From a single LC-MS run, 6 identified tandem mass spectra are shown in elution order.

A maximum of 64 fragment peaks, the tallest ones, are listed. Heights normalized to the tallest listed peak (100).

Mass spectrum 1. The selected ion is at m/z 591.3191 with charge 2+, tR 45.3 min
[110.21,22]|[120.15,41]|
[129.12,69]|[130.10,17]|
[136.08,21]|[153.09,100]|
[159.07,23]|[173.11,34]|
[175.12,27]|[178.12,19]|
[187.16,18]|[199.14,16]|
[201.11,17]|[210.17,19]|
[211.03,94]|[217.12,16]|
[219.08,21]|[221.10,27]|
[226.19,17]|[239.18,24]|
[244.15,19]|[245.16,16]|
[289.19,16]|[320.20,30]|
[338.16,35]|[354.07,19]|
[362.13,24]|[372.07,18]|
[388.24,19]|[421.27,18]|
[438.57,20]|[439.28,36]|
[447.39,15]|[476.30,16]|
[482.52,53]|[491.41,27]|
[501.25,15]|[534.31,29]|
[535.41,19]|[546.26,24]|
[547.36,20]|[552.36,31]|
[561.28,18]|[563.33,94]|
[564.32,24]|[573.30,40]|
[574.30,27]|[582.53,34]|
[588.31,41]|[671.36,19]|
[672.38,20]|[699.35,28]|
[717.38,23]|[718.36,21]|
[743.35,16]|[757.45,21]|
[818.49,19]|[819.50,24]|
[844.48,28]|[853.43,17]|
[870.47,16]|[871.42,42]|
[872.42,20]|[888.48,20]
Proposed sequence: FYQLELVNR
Estimated confidence: 0.99
Chemical formula: C55H84N14O15
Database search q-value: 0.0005
Organism: Homo sapiens
Annotation:
[110.21,22] <unassigned>|[120.15,41] <unassigned>|
[129.12,69] <unassigned>|[130.10,17] <unassigned>|
[136.08,21] <Y immonium>|[153.09,100] <unassigned>|
[159.07,23] <unassigned>|[173.11,34] <unassigned>|
[175.12,27] <y1>|[178.12,19] <unassigned>|
[187.16,18] <unassigned>|[199.14,16] <unassigned>|
[201.11,17] <unassigned>|[210.17,19] <unassigned>|
[211.03,94] <unassigned>|[217.12,16] <unassigned>|
[219.08,21] <unassigned>|[221.10,27] <unassigned>|
[226.19,17] <unassigned>|[239.18,24] <unassigned>|
[244.15,19] <unassigned>|[245.16,16] <unassigned>|
[289.19,16] <y2>|[320.20,30] <unassigned>|
[338.16,35] <unassigned>|[354.07,19] <unassigned>|
[362.13,24] <unassigned>|[372.07,18] <unassigned>|
[388.24,19] <y3>|[421.27,18] <b3-18>|
[438.57,20] <unassigned>|[439.28,36] <b3>|
[447.39,15] <unassigned>|[476.30,16] <unassigned>|
[482.52,53] <unassigned>|[491.41,27] <unassigned>|
[501.25,15] <y4>|[534.31,29] <b4-18>|
[535.41,19] <unassigned>|[546.26,24] <unassigned>|
[547.36,20] <unassigned>|[552.36,31] <b4>|
[561.28,18] <unassigned>|[563.33,94] <unassigned>|
[564.32,24] <unassigned>|[573.30,40] <unassigned>|
[574.30,27] <unassigned>|[582.53,34] <precursor-18^2+>|
[588.31,41] <unassigned>|[671.36,19] <unassigned>|
[672.38,20] <unassigned>|[699.35,28] <unassigned>|
[717.38,23] <unassigned>|[718.36,21] <unassigned>|
[743.35,16] <y6>|[757.45,21] <unassigned>|
[818.49,19] <unassigned>|[819.50,24] <unassigned>|
[844.48,28] <unassigned>|[853.43,17] <unassigned>|
[870.47,16] <unassigned>|[871.42,42] <y7>|
[872.42,20] <y7 isotope>|[888.48,20] <unassigned>

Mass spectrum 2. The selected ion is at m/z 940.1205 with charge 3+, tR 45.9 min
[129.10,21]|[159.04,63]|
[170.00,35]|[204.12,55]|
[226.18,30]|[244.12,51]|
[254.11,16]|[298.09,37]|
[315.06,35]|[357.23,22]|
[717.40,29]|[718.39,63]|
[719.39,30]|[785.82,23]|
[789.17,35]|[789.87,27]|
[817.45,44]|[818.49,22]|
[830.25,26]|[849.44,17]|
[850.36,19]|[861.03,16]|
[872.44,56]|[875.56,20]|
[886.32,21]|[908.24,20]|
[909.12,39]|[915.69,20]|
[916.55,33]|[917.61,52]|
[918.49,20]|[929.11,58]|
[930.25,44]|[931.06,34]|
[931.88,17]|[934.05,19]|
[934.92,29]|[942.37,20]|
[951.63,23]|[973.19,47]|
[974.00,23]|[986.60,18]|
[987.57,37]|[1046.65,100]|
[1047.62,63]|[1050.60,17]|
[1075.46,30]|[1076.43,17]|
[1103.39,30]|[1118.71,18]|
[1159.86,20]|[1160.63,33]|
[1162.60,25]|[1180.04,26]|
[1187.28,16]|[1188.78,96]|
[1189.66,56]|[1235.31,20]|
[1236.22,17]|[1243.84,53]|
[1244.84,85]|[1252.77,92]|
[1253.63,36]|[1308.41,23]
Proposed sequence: WQQGNIFSC[+57.0215]SVMHEALHNRFTQK
Estimated confidence: 0.90
Chemical formula: C123H184N38O35S2
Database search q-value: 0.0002
Organism: Homo sapiens
Annotation:
[129.10,21] <y1-18>|[159.04,63] <W immonium>|
[170.00,35] <unassigned>|[204.12,55] <unassigned>|
[226.18,30] <unassigned>|[244.12,51] <unassigned>|
[254.11,16] <unassigned>|[298.09,37] <unassigned>|
[315.06,35] <b2>|[357.23,22] <unassigned>|
[717.40,29] <unassigned>|[718.39,63] <unassigned>|
[719.39,30] <unassigned>|[785.82,23] <unassigned>|
[789.17,35] <unassigned>|[789.87,27] <unassigned>|
[817.45,44] <unassigned>|[818.49,22] <unassigned>|
[830.25,26] <unassigned>|[849.44,17] <y14^2+>|
[850.36,19] <unassigned>|[861.03,16] <unassigned>|
[872.44,56] <unassigned>|[875.56,20] <unassigned>|
[886.32,21] <unassigned>|[908.24,20] <unassigned>|
[909.12,39] <unassigned>|[915.69,20] <unassigned>|
[916.55,33] <unassigned>|[917.61,52] <unassigned>|
[918.49,20] <unassigned>|[929.11,58] <unassigned>|
[930.25,44] <unassigned>|[931.06,34] <unassigned>|
[931.88,17] <unassigned>|[934.05,19] <precursor-18^3+>|
[934.92,29] <unassigned>|[942.37,20] <unassigned>|
[951.63,23] <unassigned>|[973.19,47] <y16^2+>|
[974.00,23] <unassigned>|[986.60,18] <unassigned>|
[987.57,37] <unassigned>|[1046.65,100] <y17^2+>|
[1047.62,63] <unassigned>|[1050.60,17] <unassigned>|
[1075.46,30] <unassigned>|[1076.43,17] <unassigned>|
[1103.39,30] <b9-18 or y18^2+>|[1118.71,18] <unassigned>|
[1159.86,20] <y19^2+>|[1160.63,33] <unassigned>|
[1162.60,25] <unassigned>|[1180.04,26] <unassigned>|
[1187.28,16] <unassigned>|[1188.78,96] <y20^2+>|
[1189.66,56] <unassigned>|[1235.31,20] <unassigned>|
[1236.22,17] <unassigned>|[1243.84,53] <y10>|
[1244.84,85] <unassigned>|[1252.77,92] <y21^2+>|
[1253.63,36] <unassigned>|[1308.41,23] <unassigned>

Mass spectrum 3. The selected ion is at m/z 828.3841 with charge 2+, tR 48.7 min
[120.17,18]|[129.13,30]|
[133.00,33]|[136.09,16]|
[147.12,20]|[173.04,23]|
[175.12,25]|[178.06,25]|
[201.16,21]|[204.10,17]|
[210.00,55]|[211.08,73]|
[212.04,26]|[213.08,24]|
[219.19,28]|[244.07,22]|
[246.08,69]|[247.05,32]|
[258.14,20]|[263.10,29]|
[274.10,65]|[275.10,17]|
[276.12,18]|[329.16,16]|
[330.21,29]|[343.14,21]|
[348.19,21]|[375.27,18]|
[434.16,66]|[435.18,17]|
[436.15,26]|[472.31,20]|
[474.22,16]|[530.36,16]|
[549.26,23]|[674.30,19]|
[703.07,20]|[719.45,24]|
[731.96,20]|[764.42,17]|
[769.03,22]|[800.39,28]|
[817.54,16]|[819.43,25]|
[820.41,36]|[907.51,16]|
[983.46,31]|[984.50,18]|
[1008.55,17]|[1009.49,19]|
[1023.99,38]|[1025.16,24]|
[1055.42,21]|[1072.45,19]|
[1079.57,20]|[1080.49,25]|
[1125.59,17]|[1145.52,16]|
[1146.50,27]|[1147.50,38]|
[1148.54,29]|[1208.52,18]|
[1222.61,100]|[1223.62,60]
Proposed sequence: C[+57.0215]LC[+57.0215]PAAYTGILC[+57.0215]EK
Estimated confidence: 0.99
Chemical formula: C70H114N18O22S3
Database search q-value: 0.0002
Organism: Homo sapiens
Annotation:
[120.17,18] <unassigned>|[129.13,30] <y1-18>|
[133.00,33] <a1>|[136.09,16] <Y immonium>|
[147.12,20] <y1>|[173.04,23] <unassigned>|
[175.12,25] <unassigned>|[178.06,25] <unassigned>|
[201.16,21] <unassigned>|[204.10,17] <unassigned>|
[210.00,55] <unassigned>|[211.08,73] <unassigned>|
[212.04,26] <unassigned>|[213.08,24] <unassigned>|
[219.19,28] <unassigned>|[244.07,22] <unassigned>|
[246.08,69] <a2>|[247.05,32] <unassigned>|
[258.14,20] <y2-18>|[263.10,29] <unassigned>|
[274.10,65] <b2>|[275.10,17] <unassigned>|
[276.12,18] <y2>|[329.16,16] <unassigned>|
[330.21,29] <unassigned>|[343.14,21] <unassigned>|
[348.19,21] <unassigned>|[375.27,18] <unassigned>|
[434.16,66] <b3>|[435.18,17] <b3 isotope>|
[436.15,26] <y3>|[472.31,20] <unassigned>|
[474.22,16] <unassigned>|[530.36,16] <unassigned>|
[549.26,23] <y4>|[674.30,19] <unassigned>|
[703.07,20] <unassigned>|[719.45,24] <y6>|
[731.96,20] <unassigned>|[764.42,17] <unassigned>|
[769.03,22] <unassigned>|[800.39,28] <unassigned>|
[817.54,16] <unassigned>|[819.43,25] <precursor-18^2+>|
[820.41,36] <y7>|[907.51,16] <unassigned>|
[983.46,31] <y8>|[984.50,18] <y8 isotope>|
[1008.55,17] <unassigned>|[1009.49,19] <unassigned>|
[1023.99,38] <unassigned>|[1025.16,24] <unassigned>|
[1055.42,21] <unassigned>|[1072.45,19] <unassigned>|
[1079.57,20] <unassigned>|[1080.49,25] <unassigned>|
[1125.59,17] <y10>|[1145.52,16] <unassigned>|
[1146.50,27] <unassigned>|[1147.50,38] <unassigned>|
[1148.54,29] <unassigned>|[1208.52,18] <unassigned>|
[1222.61,100] <y11>|[1223.62,60] <y11 isotope>

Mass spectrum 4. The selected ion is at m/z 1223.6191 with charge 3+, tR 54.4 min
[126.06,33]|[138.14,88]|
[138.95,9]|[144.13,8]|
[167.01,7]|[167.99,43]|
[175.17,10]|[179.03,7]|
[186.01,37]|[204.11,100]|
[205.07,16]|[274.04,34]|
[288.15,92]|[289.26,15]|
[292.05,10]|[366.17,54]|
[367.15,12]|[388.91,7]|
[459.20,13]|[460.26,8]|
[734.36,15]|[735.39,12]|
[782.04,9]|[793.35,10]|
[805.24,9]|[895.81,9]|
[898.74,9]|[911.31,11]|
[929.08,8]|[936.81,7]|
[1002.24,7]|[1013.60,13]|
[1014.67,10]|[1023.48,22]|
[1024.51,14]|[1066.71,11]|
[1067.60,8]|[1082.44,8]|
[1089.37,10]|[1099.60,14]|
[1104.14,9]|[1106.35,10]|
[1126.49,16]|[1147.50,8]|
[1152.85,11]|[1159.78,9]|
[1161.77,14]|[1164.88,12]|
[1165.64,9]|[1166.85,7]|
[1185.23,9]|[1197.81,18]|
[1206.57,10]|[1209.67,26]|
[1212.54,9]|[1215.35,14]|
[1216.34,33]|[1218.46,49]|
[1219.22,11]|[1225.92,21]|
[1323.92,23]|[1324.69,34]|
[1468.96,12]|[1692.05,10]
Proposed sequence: FKETTRPFSNEC[+57.0215]LGTTRPVVPIDSSDFALDIR
Estimated confidence: 0.90
Chemical formula: C161H254N44O52S
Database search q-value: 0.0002
Organism: Homo sapiens
Annotation:
[126.06,33] <unassigned>|[138.14,88] <unassigned>|
[138.95,9] <unassigned>|[144.13,8] <unassigned>|
[167.01,7] <unassigned>|[167.99,43] <unassigned>|
[175.17,10] <y1>|[179.03,7] <unassigned>|
[186.01,37] <unassigned>|[204.11,100] <unassigned>|
[205.07,16] <unassigned>|[274.04,34] <unassigned>|
[288.15,92] <y2>|[289.26,15] <unassigned>|
[292.05,10] <unassigned>|[366.17,54] <unassigned>|
[367.15,12] <unassigned>|[388.91,7] <unassigned>|
[459.20,13] <unassigned>|[460.26,8] <unassigned>|
[734.36,15] <y6>|[735.39,12] <unassigned>|
[782.04,9] <unassigned>|[793.35,10] <unassigned>|
[805.24,9] <unassigned>|[895.81,9] <unassigned>|
[898.74,9] <unassigned>|[911.31,11] <unassigned>|
[929.08,8] <unassigned>|[936.81,7] <unassigned>|
[1002.24,7] <unassigned>|[1013.60,13] <b17^2+>|
[1014.67,10] <unassigned>|[1023.48,22] <y9>|
[1024.51,14] <y9 isotope>|[1066.71,11] <unassigned>|
[1067.60,8] <unassigned>|[1082.44,8] <unassigned>|
[1089.37,10] <unassigned>|[1099.60,14] <unassigned>|
[1104.14,9] <unassigned>|[1106.35,10] <unassigned>|
[1126.49,16] <unassigned>|[1147.50,8] <unassigned>|
[1152.85,11] <unassigned>|[1159.78,9] <unassigned>|
[1161.77,14] <unassigned>|[1164.88,12] <unassigned>|
[1165.64,9] <unassigned>|[1166.85,7] <unassigned>|
[1185.23,9] <unassigned>|[1197.81,18] <unassigned>|
[1206.57,10] <unassigned>|[1209.67,26] <b21^2+>|
[1212.54,9] <unassigned>|[1215.35,14] <unassigned>|
[1216.34,33] <unassigned>|[1218.46,49] <unassigned>|
[1219.22,11] <unassigned>|[1225.92,21] <unassigned>|
[1323.92,23] <b23^2+>|[1324.69,34] <unassigned>|
[1468.96,12] <unassigned>|[1692.05,10] <unassigned>

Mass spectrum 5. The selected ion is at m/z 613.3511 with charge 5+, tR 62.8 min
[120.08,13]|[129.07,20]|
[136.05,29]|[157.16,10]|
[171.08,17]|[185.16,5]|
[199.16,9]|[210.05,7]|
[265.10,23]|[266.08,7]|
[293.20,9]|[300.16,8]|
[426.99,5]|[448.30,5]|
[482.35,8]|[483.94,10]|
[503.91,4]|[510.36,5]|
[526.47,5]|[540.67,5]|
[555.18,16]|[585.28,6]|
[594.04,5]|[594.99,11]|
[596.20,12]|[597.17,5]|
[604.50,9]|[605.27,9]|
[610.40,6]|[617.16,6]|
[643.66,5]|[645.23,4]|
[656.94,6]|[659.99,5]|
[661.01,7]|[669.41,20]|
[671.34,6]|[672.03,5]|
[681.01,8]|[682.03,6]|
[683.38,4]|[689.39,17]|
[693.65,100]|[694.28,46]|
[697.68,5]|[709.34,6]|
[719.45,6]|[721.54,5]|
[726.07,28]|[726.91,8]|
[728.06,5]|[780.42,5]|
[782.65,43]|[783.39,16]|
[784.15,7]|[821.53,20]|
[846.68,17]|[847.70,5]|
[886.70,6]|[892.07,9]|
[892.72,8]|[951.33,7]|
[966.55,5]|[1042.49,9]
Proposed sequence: YEPPFRGLLANLKLGERPPALLGSQGLR
Estimated confidence: 0.90
Chemical formula: C140H228N40O37
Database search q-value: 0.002
Organism: Homo sapiens
Annotation:
[120.08,13] <F immonium>|[129.07,20] <unassigned>|
[136.05,29] <Y immonium>|[157.16,10] <y1-18>|
[171.08,17] <unassigned>|[185.16,5] <unassigned>|
[199.16,9] <unassigned>|[210.05,7] <unassigned>|
[265.10,23] <a2>|[266.08,7] <unassigned>|
[293.20,9] <b2>|[300.16,8] <unassigned>|
[426.99,5] <unassigned>|[448.30,5] <unassigned>|
[482.35,8] <unassigned>|[483.94,10] <unassigned>|
[503.91,4] <unassigned>|[510.36,5] <unassigned>|
[526.47,5] <unassigned>|[540.67,5] <unassigned>|
[555.18,16] <y11^2+>|[585.28,6] <unassigned>|
[594.04,5] <unassigned>|[594.99,11] <unassigned>|
[596.20,12] <unassigned>|[597.17,5] <unassigned>|
[604.50,9] <unassigned>|[605.27,9] <unassigned>|
[610.40,6] <unassigned>|[617.16,6] <unassigned>|
[643.66,5] <unassigned>|[645.23,4] <unassigned>|
[656.94,6] <unassigned>|[659.99,5] <unassigned>|
[661.01,7] <unassigned>|[669.41,20] <unassigned>|
[671.34,6] <unassigned>|[672.03,5] <unassigned>|
[681.01,8] <unassigned>|[682.03,6] <unassigned>|
[683.38,4] <unassigned>|[689.39,17] <unassigned>|
[693.65,100] <unassigned>|[694.28,46] <unassigned>|
[697.68,5] <unassigned>|[709.34,6] <unassigned>|
[719.45,6] <unassigned>|[721.54,5] <unassigned>|
[726.07,28] <y14^2+>|[726.91,8] <unassigned>|
[728.06,5] <unassigned>|[780.42,5] <unassigned>|
[782.65,43] <y15^2+>|[783.39,16] <unassigned>|
[784.15,7] <unassigned>|[821.53,20] <unassigned>|
[846.68,17] <y16^2+>|[847.70,5] <unassigned>|
[886.70,6] <unassigned>|[892.07,9] <y25^3+>|
[892.72,8] <unassigned>|[951.33,7] <unassigned>|
[966.55,5] <unassigned>|[1042.49,9] <unassigned>

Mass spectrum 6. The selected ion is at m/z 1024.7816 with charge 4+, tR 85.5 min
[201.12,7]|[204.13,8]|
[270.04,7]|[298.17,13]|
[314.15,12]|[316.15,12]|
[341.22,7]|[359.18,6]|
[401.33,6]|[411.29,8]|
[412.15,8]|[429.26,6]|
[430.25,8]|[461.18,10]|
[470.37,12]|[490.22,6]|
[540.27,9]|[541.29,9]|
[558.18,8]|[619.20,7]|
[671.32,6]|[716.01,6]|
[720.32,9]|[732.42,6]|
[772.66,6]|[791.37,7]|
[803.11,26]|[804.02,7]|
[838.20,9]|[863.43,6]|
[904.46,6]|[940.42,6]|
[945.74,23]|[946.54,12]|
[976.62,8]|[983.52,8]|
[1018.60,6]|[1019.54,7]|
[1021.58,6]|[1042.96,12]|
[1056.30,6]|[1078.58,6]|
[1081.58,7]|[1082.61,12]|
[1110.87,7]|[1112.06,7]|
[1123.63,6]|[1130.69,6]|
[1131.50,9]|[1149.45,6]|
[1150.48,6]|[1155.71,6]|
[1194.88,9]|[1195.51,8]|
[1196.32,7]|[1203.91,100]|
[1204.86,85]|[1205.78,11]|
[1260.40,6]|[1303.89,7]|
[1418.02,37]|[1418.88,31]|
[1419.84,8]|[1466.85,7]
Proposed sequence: GTEAAGAMFLEAIPMSIPPEVKFNKPFVFLMIEQNTK
Estimated confidence: 0.90
Chemical formula: C189H295N43O52S3
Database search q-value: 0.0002
Organism: Homo sapiens
Annotation:
[201.12,7] <unassigned>|[204.13,8] <unassigned>|
[270.04,7] <b3-18>|[298.17,13] <unassigned>|
[314.15,12] <unassigned>|[316.15,12] <unassigned>|
[341.22,7] <b4-18>|[359.18,6] <b4>|
[401.33,6] <unassigned>|[411.29,8] <unassigned>|
[412.15,8] <unassigned>|[429.26,6] <unassigned>|
[430.25,8] <b5>|[461.18,10] <unassigned>|
[470.37,12] <unassigned>|[490.22,6] <y4>|
[540.27,9] <b7-18>|[541.29,9] <unassigned>|
[558.18,8] <b7>|[619.20,7] <y5>|
[671.32,6] <b8-18>|[716.01,6] <unassigned>|
[720.32,9] <unassigned>|[732.42,6] <y6>|
[772.66,6] <unassigned>|[791.37,7] <unassigned>|
[803.11,26] <y20^3+>|[804.02,7] <unassigned>|
[838.20,9] <unassigned>|[863.43,6] <y7>|
[904.46,6] <unassigned>|[940.42,6] <unassigned>|
[945.74,23] <y24^3+>|[946.54,12] <unassigned>|
[976.62,8] <y8>|[983.52,8] <y25^3+>|
[1018.60,6] <unassigned>|[1019.54,7] <unassigned>|
[1021.58,6] <unassigned>|[1042.96,12] <unassigned>|
[1056.30,6] <unassigned>|[1078.58,6] <b11>|
[1081.58,7] <unassigned>|[1082.61,12] <unassigned>|
[1110.87,7] <unassigned>|[1112.06,7] <b22-18^2+>|
[1123.63,6] <y9>|[1130.69,6] <unassigned>|
[1131.50,9] <b12-18>|[1149.45,6] <b12>|
[1150.48,6] <unassigned>|[1155.71,6] <unassigned>|
[1194.88,9] <b23^2+ or y20-18^2+>|[1195.51,8] <unassigned>|
[1196.32,7] <unassigned>|[1203.91,100] <y20^2+>|
[1204.86,85] <unassigned>|[1205.78,11] <unassigned>|
[1260.40,6] <y21^2+>|[1303.89,7] <y22^2+>|
[1418.02,37] <y24^2+>|[1418.88,31] <unassigned>|
[1419.84,8] <unassigned>|[1466.85,7] <y12>

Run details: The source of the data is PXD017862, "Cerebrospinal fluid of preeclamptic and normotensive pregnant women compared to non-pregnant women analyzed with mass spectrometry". Sampled organism(s): Homo sapiens. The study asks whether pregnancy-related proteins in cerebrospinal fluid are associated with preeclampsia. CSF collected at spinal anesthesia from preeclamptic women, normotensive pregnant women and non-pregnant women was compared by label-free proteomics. CSF (1 mL) taken before anesthetic administration, centrifuged within one hour, stored at -80 °C; label-free LC-MS/MS on an Orbitrap Fusion Lumos. Recorded for this sample: material: cerebrospinal fluid. The proteins underwent trypsin digestion. Spectrometer: Orbitrap Fusion Lumos. Fragment masses are of low resolution, good to about 0.5 m/z.